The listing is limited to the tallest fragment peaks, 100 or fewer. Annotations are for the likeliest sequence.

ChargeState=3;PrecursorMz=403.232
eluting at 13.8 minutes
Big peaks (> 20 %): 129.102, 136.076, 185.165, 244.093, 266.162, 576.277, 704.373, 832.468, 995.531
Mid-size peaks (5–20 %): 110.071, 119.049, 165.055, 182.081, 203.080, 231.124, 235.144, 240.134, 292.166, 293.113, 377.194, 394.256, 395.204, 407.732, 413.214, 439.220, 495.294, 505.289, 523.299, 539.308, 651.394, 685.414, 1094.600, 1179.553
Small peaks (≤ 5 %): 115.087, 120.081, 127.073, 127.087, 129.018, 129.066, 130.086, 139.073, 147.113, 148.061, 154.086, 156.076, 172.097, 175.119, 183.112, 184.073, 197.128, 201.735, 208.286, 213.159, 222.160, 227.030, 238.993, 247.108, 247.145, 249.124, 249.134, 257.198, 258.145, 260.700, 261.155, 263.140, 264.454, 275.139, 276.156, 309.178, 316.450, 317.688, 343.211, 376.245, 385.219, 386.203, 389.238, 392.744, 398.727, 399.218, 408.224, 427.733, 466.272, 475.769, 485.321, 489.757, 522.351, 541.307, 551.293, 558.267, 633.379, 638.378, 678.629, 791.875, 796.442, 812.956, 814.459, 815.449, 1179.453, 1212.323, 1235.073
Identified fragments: y1 (182.081), y3 (439.220), y4 (576.277), y5 (704.373), y6 (832.468), y7 (995.531), y8 (1094.600), b2 (213.159), y2-H2O (293.113), y4-H2O (558.267), y6-H2O (814.459), y6-NH3 (815.449), y6-H2O(2+) (407.732), y6-NH3(2+) (408.224), y7-NH3(2+) (489.757), a2 (185.165), VY-CO internal (235.144), KE-H2O internal (240.134), KK internal (257.198), KE internal (258.145), VY internal (263.140), KH internal (266.162), YK internal (292.166), HKE-H2O internal (377.194), KKH internal (394.256), HKE internal (395.204), KKHK internal (522.351), KHKE internal (523.299), H immonium (110.071), Y immonium (136.076)
Interpretation: LVYKKHKEY (99%)
PTMs: none
Molecular formula: C58H90N14O14
Calculated monoisotopic mass: 1206.6761 Da
Explained intensity: 59%
Cleavages seen: 7 of 8
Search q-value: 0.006
Protein match: Transmembrane glycoprotein NMB (GPNMB, Q14956)
Position in protein: 517-525
Organism: Homo sapiens
Order not fixed by the main ion series: K7-E8

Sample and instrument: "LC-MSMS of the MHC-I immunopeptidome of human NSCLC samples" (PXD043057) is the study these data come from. This one is from Homo sapiens. Sample details: material: lung tumor tissue; clinical group: non-small cell lung carcinoma; extract: MHC class I immunoprecipitation (W6/32), eluted peptides. No protease step here; the peptides were measured undigested. MS instrument: orbitrap.